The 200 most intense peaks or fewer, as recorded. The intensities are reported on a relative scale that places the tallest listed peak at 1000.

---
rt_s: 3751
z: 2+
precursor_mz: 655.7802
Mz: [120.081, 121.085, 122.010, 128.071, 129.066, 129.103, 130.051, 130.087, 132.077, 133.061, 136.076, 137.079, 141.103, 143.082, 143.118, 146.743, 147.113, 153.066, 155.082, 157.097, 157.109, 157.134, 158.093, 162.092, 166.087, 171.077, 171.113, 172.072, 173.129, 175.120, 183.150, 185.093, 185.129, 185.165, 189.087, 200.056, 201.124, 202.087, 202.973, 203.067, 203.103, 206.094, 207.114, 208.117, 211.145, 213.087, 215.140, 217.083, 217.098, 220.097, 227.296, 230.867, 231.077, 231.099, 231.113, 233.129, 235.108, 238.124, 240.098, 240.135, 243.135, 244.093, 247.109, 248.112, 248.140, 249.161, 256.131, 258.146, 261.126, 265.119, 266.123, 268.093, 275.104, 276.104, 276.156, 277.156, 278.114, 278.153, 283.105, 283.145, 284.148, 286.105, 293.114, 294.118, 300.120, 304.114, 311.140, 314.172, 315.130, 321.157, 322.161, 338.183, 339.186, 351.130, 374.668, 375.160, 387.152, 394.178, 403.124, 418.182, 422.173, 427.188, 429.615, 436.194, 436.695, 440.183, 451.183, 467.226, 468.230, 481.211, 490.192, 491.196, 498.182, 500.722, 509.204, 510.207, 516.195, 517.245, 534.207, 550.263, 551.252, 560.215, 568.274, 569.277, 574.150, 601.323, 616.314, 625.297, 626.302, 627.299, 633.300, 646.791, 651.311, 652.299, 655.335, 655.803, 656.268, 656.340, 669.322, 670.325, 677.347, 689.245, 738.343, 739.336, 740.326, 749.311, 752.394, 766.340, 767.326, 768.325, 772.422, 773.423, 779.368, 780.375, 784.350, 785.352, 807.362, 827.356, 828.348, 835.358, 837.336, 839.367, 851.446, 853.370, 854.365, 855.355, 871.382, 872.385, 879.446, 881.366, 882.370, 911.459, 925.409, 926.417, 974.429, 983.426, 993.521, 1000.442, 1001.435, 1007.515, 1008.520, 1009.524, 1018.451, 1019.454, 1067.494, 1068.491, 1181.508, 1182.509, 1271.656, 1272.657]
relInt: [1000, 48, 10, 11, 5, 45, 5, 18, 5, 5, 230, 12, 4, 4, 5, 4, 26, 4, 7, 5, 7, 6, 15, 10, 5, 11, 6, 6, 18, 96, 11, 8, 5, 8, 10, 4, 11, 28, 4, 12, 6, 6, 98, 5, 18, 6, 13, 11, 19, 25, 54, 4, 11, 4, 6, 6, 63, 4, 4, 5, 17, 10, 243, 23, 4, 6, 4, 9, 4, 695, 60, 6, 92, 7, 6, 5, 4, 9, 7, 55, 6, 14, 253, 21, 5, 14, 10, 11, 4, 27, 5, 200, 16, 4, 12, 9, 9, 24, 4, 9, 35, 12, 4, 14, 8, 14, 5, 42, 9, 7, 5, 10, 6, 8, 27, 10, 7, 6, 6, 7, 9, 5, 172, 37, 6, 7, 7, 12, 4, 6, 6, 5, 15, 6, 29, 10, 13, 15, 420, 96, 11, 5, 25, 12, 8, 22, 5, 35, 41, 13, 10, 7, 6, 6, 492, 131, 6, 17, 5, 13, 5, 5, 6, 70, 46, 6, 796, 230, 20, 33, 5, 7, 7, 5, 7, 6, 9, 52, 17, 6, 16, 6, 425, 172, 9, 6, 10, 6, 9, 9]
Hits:
1. EYFSN(deam)TTEYR: 99%
Mods: deamidation on N5; Formula: C58H79N13O22; Theoretical neutral mass: 1309.5463 Da; Precursor error: -0.3 ppm; Explained intensity: 82%; Bonds covered: 9 of 9; Precursor neutral mass: 1309.546 Da; Order taken from the database: none
Matched peaks: 120.081 = F immonium, 121.085 = F immonium M+1, 136.076 = Y immonium, 137.079 = Y immonium M+1, 157.109 = y1-H2O, 158.093 = y1-NH3, 175.120 = y1, 185.093 = internal TT-H2O, 189.087 = internal N(deam)T-CO, 203.067 = internal SN(deam), 203.103 = internal TT, 207.114 = internal FS-CO, 208.117 = internal FS-CO M+1, 213.087 = internal TE-H2O, 217.083 = internal N(deam)T, 217.098 = internal FS-H2O, 231.099 = internal TE, 235.108 = internal FS, 265.119 = a2, 266.123 = a2 M+1, 275.104 = b2-H2O, 276.104 = b2-H2O M+1, 283.145 = internal YF-CO, 284.148 = internal YF-CO M+1, 286.105 = internal SN(deam)T-H2O, 293.114 = b2, 294.118 = b2 M+1, 304.114 = internal SN(deam)T, 311.140 = internal YF, 321.157 = y2-NH3, 322.161 = y2-NH3 M+1, 338.183 = y2, 339.186 = y2 M+1, 422.173 = b3-H2O, 427.188 = y7-H2O²⁺, 436.194 = y7²⁺, 436.695 = y7²⁺ M+1, 440.183 = b3, 451.183 = internal FSN(deam)T, 467.226 = y3, 468.230 = y3 M+1, 500.722 = y8-H2O²⁺, 509.204 = b4-H2O, 510.207 = b4-H2O M+1, 550.263 = y4-H2O, 551.252 = y4-NH3, 568.274 = y4, 569.277 = y4 M+1, 651.311 = y5-H2O, 652.299 = y5-NH3, 669.322 = y5, 670.325 = y5 M+1, 766.340 = y6-H2O, 767.326 = y6-NH3, 768.325 = y6-NH3 M+1, 784.350 = y6, 785.352 = y6 M+1, 853.370 = y7-H2O, 871.382 = y7, 872.385 = y7 M+1, 1000.442 = y8-H2O, 1018.451 = y8, 1019.454 = y8 M+1, 1181.508 = y9, 1182.509 = y9 M+1

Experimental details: Sample: Arabidopsis thaliana. Recorded for this sample: strain: Col-0; material: seedlings, 7-day-old; extract: streptavidin pull-down of biotinylated proteins, on-bead trypsin digest. Digest: trypsin. For these measurements the instrument was Orbitrap Exploris 480 and fragmentation was done by HCD.